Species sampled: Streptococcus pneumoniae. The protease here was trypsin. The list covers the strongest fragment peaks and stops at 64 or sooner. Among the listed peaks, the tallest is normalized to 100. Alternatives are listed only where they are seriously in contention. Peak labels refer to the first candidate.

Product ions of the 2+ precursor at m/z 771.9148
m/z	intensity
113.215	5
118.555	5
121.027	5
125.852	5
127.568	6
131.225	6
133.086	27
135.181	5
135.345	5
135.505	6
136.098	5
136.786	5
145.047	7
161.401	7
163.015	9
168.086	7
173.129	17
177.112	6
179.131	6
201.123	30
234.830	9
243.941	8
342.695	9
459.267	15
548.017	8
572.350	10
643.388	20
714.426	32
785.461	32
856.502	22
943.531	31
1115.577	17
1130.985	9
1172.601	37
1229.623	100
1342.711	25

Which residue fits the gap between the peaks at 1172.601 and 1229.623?
The gap comes to 57.022. The residue that fits is glycine (G), residue mass 57.021.

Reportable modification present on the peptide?
No, none.

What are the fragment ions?
459.267 -> y4, 572.350 -> y5, 643.388 -> y6, 714.426 -> y7, 785.461 -> y8, 856.502 -> y9, 943.531 -> y10, 1115.577 -> y12, 1172.601 -> y13, 1229.623 -> y14, 1342.711 -> y15, 201.123 -> b2, 173.129 -> a2

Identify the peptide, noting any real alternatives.
SIIGGGDSAAAAINLGR
Confidence in the match: 0.99

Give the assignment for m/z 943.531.
Ion: y10. m/z: 943.531. Corresponds to the last 10 residues (SAAAAINLGR), charge 1+.

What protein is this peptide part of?
Phosphoglycerate kinase (pgk, Q97S89), residues 350 to 366.

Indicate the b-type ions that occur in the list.
b2.